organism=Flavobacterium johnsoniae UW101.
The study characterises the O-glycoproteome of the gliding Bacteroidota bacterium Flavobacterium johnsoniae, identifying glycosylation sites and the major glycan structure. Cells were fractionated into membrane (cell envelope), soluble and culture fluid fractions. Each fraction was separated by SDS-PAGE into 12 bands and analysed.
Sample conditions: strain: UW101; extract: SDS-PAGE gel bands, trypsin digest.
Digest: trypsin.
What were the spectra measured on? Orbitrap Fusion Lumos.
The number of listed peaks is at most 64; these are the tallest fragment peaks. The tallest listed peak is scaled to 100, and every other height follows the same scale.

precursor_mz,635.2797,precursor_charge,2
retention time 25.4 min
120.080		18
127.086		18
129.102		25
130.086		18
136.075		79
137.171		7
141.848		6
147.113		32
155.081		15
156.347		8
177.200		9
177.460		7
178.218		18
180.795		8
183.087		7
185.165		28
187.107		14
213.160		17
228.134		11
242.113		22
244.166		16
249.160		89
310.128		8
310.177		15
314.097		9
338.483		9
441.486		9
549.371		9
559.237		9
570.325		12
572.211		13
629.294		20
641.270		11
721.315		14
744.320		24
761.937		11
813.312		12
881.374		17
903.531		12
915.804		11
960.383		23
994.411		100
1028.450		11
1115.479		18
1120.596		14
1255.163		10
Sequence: GPSFHDGDFYK
Conf.: 99%
Other contenders: n/a
Modifications: none
Theoretical neutral mass: 1268.5462 Da
Share of listed intensity explained: 43%
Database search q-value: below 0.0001
From protein: ATP-binding protein (Fjoh_4097, A5FCF9)
Species: Flavobacterium johnsoniae
Annotated peaks:
- 136.075: immonium Y
- 147.113: y(1)
- 129.102: y(1)-H2O
- 744.320: y(6)
- 960.383: b(9)
- 242.113: b(3)
- 629.294: y(5)
- 127.086: a(2)
- 1115.479: y(9)
- 120.080: immonium F
- 130.086: y(1)-NH3
- 881.374: y(7)
- 155.081: b(2)
- 310.177: y(2)
- 813.312: b(8)
- 641.270: b(6)
- 1028.450: y(8)